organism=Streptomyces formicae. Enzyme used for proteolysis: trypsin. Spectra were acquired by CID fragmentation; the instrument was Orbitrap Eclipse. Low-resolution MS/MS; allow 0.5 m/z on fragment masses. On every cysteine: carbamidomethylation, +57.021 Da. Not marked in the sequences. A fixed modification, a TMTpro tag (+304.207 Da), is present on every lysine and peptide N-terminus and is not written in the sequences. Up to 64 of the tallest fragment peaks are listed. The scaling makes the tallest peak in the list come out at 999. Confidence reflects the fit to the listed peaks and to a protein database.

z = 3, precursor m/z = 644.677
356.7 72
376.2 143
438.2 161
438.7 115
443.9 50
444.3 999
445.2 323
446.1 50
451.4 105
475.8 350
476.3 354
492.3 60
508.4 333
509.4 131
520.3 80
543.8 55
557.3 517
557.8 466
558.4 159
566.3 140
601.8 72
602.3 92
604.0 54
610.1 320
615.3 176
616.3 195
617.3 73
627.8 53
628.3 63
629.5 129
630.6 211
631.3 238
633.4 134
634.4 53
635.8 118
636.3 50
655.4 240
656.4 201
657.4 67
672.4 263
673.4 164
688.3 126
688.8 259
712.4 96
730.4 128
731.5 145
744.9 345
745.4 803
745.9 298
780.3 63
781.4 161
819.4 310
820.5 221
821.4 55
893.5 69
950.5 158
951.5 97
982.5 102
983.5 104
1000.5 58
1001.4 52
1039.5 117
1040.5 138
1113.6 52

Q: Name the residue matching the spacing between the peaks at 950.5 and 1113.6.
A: The gap comes to 163.1. The residue that fits is tyrosine (Y), residue mass 163.1.

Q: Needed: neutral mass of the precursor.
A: The calculation (m/z − 1.00728) × 3 returns 1931.009 Da.

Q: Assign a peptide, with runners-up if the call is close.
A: APGVTYGYFDIPTAR
Estimated probability: 99%

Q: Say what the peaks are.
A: 376.2 = b1, 444.3 = y4, 445.2 = y4 isotope, 475.8 = b7 2+, 520.3 = y9 2+, 557.3 = y5, 602.3 = y10 2+, 629.5 = b4, 672.4 = y6, 688.8 = b10 2+, 712.4 = b5-H2O, 730.4 = y13 2+ or b5, 745.4 = b11 2+, 819.4 = y7, 893.5 = b6, 950.5 = b7, 951.5 = b7 isotope, 982.5 = y8, 1039.5 = y9, 1113.6 = b8